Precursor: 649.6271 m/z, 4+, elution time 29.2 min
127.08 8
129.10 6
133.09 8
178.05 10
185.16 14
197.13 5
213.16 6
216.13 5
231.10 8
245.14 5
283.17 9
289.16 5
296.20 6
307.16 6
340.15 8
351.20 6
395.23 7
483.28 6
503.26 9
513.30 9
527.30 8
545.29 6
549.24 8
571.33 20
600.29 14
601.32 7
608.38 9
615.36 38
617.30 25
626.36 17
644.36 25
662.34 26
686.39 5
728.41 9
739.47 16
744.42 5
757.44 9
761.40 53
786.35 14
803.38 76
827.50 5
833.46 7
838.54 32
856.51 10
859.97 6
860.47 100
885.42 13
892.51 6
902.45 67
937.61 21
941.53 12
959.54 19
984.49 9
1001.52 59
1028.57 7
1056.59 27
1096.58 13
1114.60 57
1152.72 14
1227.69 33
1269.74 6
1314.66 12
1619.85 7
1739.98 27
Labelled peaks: y1-H2O (129.10), a2 (185.16), int(VP) (197.13), b2 (213.16), int(SK) (216.13), int(TE) (231.10), b3-H2O (296.20), y4 (503.26), int(PSLSK) (513.30), y5 (617.30), b7 (757.44), y6-NH3 (786.35), y6 (803.38), b8 (856.51), y7-NH3 (885.42), y7 (902.45), y8-NH3 (984.49), y8 (1001.52), y9 (1114.60), y10 (1227.69), y15 (1739.98)
Call: VITEVSKVPSLSKLLVVWNNQNK [0.90]
PTMs: none; Mass error: -0.1 ppm; Explained intensity: 42%; Backbone bonds with an ion: 10 of 22; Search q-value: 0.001; Source protein: Exostosin-2 (EXT2, Q93063)

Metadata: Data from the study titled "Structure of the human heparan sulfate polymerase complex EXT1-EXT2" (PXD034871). This one is from Homo sapiens. The sample: strain: FreeStyle 293-F; material: purified recombinant protein complex (EXT1-EXT2); genotype: co-expression of N-terminally truncated EXT1 and EXT2 (His-tagged, secreted); extract: in-gel trypsin digest. The proteins had been digested by trypsin. The mass spectrometer used for acquisition was Q Exactive.